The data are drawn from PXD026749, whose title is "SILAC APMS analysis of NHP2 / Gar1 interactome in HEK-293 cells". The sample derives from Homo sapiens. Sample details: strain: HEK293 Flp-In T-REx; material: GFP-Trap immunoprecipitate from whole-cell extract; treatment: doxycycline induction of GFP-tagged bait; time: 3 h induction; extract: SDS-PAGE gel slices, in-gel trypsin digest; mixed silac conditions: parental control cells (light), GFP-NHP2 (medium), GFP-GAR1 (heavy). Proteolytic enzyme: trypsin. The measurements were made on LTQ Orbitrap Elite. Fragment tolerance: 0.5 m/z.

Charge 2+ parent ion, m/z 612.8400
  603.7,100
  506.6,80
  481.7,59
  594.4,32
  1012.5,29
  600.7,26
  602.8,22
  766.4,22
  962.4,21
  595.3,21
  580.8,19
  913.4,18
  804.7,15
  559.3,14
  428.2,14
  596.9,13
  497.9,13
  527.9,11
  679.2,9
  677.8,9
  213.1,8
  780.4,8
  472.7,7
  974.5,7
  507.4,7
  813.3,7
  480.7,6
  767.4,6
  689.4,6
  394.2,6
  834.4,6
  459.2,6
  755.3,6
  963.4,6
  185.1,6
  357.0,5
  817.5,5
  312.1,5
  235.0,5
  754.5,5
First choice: VIVM[+15.9949]SATLDAGK[+4.0251]
Confidence in the match: strong
Modifications: oxidation on M4 and a SILAC label on K12
Mass error: -6.4 ppm
From protein: ATP-dependent RNA helicase DHX15 (DHX15, O43143)
Protein's organism: Homo sapiens
Stretches of unproven order: V1-I2, A6-L8, D9-K12
What each peak is:
  603.7,100 <prec-H2O^2>
  506.6,80 <y_10^2>
  481.7,59 <unassigned>
  594.4,32 <unassigned>
  1012.5,29 <y_10>
  600.7,26 <unassigned>
  602.8,22 <unassigned>
  766.4,22 <y_8>
  962.4,21 <unassigned>
  595.3,21 <unassigned>
  580.8,19 <unassigned>
  913.4,18 <y_9>
  804.7,15 <unassigned>
  559.3,14 <unassigned>
  428.2,14 <unassigned>
  596.9,13 <unassigned>
  497.9,13 <y_10-H2O^2>
  527.9,11 <unassigned>
  679.2,9 <y_7>
  677.8,9 <unassigned>
  213.1,8 <b_2>
  780.4,8 <unassigned>
  472.7,7 <unassigned>
  974.5,7 <unassigned>
  507.4,7 <unassigned>
  813.3,7 <b_8-H2O>
  480.7,6 <unassigned>
  767.4,6 <y_8+i>
  689.4,6 <unassigned>
  394.2,6 <y_4>
  834.4,6 <unassigned>
  459.2,6 <b_4>
  755.3,6 <unassigned>
  963.4,6 <unassigned>
  185.1,6 <a_2>
  357.0,5 <unassigned>
  817.5,5 <unassigned>
  312.1,5 <b_3>
  235.0,5 <unassigned>
  754.5,5 <unassigned>